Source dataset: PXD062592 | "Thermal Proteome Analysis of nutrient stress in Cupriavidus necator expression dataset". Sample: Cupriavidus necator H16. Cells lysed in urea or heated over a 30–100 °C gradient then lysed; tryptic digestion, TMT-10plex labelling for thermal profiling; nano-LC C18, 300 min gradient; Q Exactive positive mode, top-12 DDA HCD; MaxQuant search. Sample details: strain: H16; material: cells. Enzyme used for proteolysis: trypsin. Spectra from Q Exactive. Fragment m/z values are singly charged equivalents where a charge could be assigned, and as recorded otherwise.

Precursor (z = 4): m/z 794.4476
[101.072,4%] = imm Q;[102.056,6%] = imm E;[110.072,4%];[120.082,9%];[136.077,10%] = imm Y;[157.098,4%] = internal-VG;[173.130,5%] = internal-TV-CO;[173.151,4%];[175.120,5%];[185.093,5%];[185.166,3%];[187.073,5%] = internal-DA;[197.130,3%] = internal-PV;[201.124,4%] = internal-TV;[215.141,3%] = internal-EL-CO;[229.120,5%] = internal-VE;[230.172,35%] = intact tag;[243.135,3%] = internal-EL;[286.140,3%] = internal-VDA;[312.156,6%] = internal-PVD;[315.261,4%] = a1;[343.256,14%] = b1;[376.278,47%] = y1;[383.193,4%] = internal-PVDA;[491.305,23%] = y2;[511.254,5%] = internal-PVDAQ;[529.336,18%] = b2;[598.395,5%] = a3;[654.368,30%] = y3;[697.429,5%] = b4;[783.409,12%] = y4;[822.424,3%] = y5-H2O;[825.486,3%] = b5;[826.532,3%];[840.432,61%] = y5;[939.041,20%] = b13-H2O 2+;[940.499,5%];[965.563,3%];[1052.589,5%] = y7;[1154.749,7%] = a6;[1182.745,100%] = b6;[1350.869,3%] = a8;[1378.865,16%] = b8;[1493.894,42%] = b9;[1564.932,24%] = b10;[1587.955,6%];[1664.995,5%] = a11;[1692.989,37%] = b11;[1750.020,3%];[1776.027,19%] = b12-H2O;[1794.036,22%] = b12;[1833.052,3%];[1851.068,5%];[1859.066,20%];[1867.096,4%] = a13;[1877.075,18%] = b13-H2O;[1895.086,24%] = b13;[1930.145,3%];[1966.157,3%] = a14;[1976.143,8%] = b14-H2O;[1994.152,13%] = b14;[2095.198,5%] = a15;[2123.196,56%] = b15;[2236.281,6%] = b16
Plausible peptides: {"[+229.1629]-LWPAQK[+229.1629]PVDAQTTVELVGEYDK[+229.1629]": 0.99}
PTMs: a TMT 6/10/11-plex tag on the N-terminus, a TMT 6/10/11-plex tag on K6 and a TMT 6/10/11-plex tag on K22 | Formula: C137[13C]12H235N30[15N]3O42 | Monoisotopic mass: 3173.7581 Da | Mass error: +1.0 ppm | Bonds covered: 19 of 21 | Protein's organism: Cupriavidus necator | Neutral mass: 3173.761 Da | Order not fixed by the main ion series: P3-A4, P7-V8